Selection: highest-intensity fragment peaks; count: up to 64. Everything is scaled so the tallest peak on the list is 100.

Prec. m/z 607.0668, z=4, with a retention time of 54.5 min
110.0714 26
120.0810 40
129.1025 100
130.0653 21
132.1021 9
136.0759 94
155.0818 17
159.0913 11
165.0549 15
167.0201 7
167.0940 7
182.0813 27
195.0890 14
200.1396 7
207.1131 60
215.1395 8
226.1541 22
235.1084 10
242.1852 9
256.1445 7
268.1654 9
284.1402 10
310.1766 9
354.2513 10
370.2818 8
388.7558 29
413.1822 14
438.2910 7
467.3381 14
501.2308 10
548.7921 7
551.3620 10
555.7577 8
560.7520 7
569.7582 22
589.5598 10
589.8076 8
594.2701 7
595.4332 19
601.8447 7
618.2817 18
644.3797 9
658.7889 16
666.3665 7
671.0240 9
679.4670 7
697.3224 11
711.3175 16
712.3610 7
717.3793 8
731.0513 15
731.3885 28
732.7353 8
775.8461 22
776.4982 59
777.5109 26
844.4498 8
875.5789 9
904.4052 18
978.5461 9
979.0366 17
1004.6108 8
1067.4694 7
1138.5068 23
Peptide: AYGHFGRDSFPWEVPKKLKY
Reliability: very high
Calculated mass: 2424.2379 Da | Mass error: +0.1 ppm | Share of listed intensity explained: 65% | Bond coverage: 11 of 19 | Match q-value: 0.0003 | Protein: S-adenosylmethionine synthase isoform type-2 (MAT2A, P31153) | Protein positions: 376-395 | Precursor neutral mass: 2424.238 Da | Stretches of unproven order: A1-Y2, G3-H4, F5-D8, S9-F10, P15-K16, K17-L18
Ions assigned:
110.07  imm H
120.08  imm F
136.08  imm Y
159.09  imm W
167.09  internal GH-CO
182.08  y1
195.09  internal GH
207.11  a2
226.15  internal PK
235.11  b2
242.19  internal KL
256.14  internal PW-CO
284.14  internal PW
310.18  y2
354.25  internal PKK
370.28  internal KKL
388.76  y6²⁺
413.18  internal PWE
438.29  y7²⁺
467.34  internal PKKL
551.36  y4
560.75  b10-H2O²⁺
569.76  b10²⁺
595.43  internal PKKLK
618.28  b11²⁺
644.38  y10²⁺
666.37  y16³⁺
711.32  b12²⁺
731.05  y18³⁺
731.39  y18³⁺+i
775.85  b13²⁺
776.50  y6
875.58  y7
904.41  b8
1004.61  y8
1138.51  b10

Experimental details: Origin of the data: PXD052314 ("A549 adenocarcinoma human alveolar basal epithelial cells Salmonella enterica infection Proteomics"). The study covers Escherichia coli and Homo sapiens. Take into account that no protease digestion was applied to these peptides. Mass spectrometer Orbitrap Exploris 480, fragmentation HCD.